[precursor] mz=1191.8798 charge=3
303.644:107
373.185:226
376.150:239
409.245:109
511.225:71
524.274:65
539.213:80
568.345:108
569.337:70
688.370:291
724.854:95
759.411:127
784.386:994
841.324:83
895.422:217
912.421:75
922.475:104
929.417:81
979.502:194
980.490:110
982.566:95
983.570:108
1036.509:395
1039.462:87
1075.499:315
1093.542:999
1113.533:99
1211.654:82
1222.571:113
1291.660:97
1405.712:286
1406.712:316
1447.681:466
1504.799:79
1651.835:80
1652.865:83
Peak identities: 409.245 (y3) | 524.274 (y4) | 784.386 (y6) | 1075.499 (y8) | 1222.571 (y9) | 1447.681 (y11) | 1113.533 (b11) | 895.422 (y7-NH3) | 373.185 (int PQF) | 376.150 (int PYD) | 539.213 (int PYDY)
Rank 1: AISIQNNLGSDIMMSFDEC[Carbamidomethyl]PQFYQPYDYVK
Confidence: low

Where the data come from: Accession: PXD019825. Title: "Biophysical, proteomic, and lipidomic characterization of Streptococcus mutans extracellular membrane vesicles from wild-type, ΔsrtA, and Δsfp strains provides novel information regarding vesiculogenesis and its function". In terms of species, the sample is from Streptococcus mutans serotype C. Recorded for this sample: material: cytoplasmic membrane; medium: Terleckyj defined medium; genotype: srtA deletion. Protein cleavage by trypsin. The instrument used was Q Exactive HF.